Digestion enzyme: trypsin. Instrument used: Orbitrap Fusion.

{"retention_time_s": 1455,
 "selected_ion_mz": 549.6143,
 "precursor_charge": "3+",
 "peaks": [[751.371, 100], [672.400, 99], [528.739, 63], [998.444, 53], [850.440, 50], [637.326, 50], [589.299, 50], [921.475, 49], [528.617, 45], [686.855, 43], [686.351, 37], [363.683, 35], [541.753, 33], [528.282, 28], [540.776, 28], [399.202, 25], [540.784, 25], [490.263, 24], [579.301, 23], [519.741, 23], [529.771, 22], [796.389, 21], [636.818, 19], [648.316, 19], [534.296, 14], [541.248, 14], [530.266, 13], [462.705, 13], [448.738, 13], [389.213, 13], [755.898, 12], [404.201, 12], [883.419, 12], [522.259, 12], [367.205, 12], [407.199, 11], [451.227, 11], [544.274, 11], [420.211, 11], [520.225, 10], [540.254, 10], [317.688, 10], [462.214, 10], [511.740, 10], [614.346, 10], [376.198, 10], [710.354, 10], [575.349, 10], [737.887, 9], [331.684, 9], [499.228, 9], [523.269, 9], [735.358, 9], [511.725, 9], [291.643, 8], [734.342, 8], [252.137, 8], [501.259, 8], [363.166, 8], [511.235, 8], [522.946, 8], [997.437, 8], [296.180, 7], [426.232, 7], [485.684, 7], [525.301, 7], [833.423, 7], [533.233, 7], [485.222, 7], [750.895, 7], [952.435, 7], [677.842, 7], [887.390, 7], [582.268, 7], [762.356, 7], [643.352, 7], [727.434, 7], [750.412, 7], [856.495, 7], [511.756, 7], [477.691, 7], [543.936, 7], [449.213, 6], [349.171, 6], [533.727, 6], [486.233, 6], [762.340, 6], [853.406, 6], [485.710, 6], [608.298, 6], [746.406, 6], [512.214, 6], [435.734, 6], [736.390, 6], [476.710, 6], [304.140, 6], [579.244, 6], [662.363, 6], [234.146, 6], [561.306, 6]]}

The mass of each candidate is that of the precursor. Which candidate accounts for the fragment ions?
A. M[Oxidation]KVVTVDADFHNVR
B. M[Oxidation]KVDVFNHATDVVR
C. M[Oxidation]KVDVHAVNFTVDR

C. How many b and y ions does each candidate match? 3 for A, 6 for B and 13 for C.

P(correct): 99%
Assigned peaks: y3 389.213, y4 490.263, y5 637.326, y6 751.371, y7 850.440, y8 921.475, y9++ 529.771, y11++ 636.818, y12++ 686.351, b5 589.299, b6++ 363.683, b7++ 399.202, b8++ 448.738, y6-NH3 734.342, y12-NH3++ 677.842, b4-CH4SO 426.232, b5-CH4SO 525.301, b6-CH4SO 662.363, a5 561.306, p-CH4SO+++ 528.282, p-NH3+++ 543.936, int NFT 363.166, int VDVH 451.227, p-CH4SO+++ 13C 528.617, p-NH3+++ 13C 544.274, y12++ 13C 686.855